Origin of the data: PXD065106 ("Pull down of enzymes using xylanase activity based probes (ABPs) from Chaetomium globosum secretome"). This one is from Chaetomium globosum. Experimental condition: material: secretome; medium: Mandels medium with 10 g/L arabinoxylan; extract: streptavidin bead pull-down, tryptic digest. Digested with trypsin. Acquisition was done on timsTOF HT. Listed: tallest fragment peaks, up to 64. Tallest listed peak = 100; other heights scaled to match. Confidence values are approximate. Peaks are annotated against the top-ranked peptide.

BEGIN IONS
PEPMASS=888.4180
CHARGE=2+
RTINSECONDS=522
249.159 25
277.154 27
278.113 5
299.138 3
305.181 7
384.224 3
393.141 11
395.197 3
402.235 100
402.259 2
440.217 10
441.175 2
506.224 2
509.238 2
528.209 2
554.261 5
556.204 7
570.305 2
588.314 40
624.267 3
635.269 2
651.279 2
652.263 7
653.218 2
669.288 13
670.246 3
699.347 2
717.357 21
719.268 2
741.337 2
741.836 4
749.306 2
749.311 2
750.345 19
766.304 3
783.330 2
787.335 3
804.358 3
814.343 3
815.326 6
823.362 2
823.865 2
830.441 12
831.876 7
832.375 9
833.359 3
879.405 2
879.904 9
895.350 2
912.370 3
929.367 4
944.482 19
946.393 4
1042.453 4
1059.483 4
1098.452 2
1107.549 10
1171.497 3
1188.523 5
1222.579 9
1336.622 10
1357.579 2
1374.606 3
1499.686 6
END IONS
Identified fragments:
y4 402.24
y5 588.31
b2 277.15
a2 249.16
y6 717.36
y8 944.48
y12 2+ 750.35
b5 669.29
y7 830.44
internal YND 393.14
y9 1107.55
b3 440.22
y11 1336.62
parent-NH3 2+ 879.90
y13 2+ M+1 832.38
y10 1222.58
y13 2+ 831.88
y3 305.18
internal YYND 556.20
b5-NH3 652.26
b6-NH3 815.33
y12 1499.69
b4 554.26
b9 1188.52
internal YN 278.11
b7 946.39
b8 1059.48
y12-NH3 2+ 741.84
b8-NH3 1042.45
b7-NH3 929.37
b10 1374.61
y4-H2O 384.22
b9-NH3 1171.50
b6-H2O 814.34
y5-H2O 570.31
parent-H2O 2+ 879.41
y13-NH3 2+ M+1 823.87
internal DYNL 506.22
b5-H2O 651.28
internal YYN 441.18
b10-NH3 1357.58
y6-H2O 699.35
y13-NH3 2+ 823.36
y12-H2O 2+ 741.34
Call: LYYNDYNLEWPSAK, probability 99%
Explained intensity: 90% | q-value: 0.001 | Source protein: Beta-xylanase (CHGG_03680, Q2H7X4) | Location: 152-165 | Observed mass: 1774.821 Da